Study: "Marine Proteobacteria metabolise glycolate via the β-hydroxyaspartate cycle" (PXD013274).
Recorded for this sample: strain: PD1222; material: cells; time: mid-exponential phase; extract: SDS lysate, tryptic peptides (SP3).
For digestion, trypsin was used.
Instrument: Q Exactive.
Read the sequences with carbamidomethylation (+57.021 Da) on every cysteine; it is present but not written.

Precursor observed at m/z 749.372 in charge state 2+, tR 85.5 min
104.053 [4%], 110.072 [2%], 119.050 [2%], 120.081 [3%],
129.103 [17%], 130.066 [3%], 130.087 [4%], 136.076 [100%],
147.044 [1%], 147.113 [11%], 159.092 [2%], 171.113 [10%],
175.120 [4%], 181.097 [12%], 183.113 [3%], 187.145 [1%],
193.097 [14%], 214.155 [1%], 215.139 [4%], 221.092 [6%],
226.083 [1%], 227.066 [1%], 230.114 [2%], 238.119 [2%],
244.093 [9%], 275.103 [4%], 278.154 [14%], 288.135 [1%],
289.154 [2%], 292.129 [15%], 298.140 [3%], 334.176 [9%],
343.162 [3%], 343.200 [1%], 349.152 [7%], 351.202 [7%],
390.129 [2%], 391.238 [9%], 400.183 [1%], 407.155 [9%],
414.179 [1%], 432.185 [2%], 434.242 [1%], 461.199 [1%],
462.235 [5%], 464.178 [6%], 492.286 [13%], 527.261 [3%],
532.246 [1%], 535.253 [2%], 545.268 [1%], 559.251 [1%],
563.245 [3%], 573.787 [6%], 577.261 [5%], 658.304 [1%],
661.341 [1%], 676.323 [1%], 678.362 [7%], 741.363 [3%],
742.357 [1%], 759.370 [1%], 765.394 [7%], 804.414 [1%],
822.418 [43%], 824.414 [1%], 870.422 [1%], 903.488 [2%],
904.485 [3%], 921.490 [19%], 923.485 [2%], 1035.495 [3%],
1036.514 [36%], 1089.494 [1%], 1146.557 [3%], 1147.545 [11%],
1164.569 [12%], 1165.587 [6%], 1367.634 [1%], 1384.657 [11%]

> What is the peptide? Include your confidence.
IGYQDVGSWTLMK (prob. 99%)

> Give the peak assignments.
immonium Y 136.076
y7 822.418
y9 1036.514
y8 921.490
y1-18 129.103
internal YQ 292.129
internal GY-28 193.097
y2 278.154
y4 492.286
y10 1164.569
y10-17 1147.545
y1 147.113
y12 1384.657
b2 171.113
internal QD 244.093
internal YQD 407.155
y3 391.238
b3 334.176
y6 765.394
y5 678.362
internal GYQ 349.152
internal GY 221.092
internal GYQD 464.178
y10-18^2 573.787
b5 577.261
b4 462.235
y1-17 130.087
internal TL 215.139
immonium M 104.053
y10-18 1146.557
internal QDV 343.162
internal GSWT 432.185
immonium W 159.092
internal QDVG 400.183
y7-18 804.414
y5-17 661.341
internal TL-28 187.145
b5-18 559.251
a4 434.242
internal WT 288.135
b10-18 1089.494
y12-17 1367.634

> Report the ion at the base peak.
The ion observed at m/z 136.076 is immonium Y. It represents the immonium ion of tyrosine.

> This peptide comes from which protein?
Carbohydrate ABC transporter substrate-binding protein, CUT1 family (Pden_4387, A1BAA7), residues 393 to 405.

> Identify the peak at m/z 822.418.
The signal at m/z 822.418 is annotated y7: the last 7 residues (GSWTLMK), charge 1+.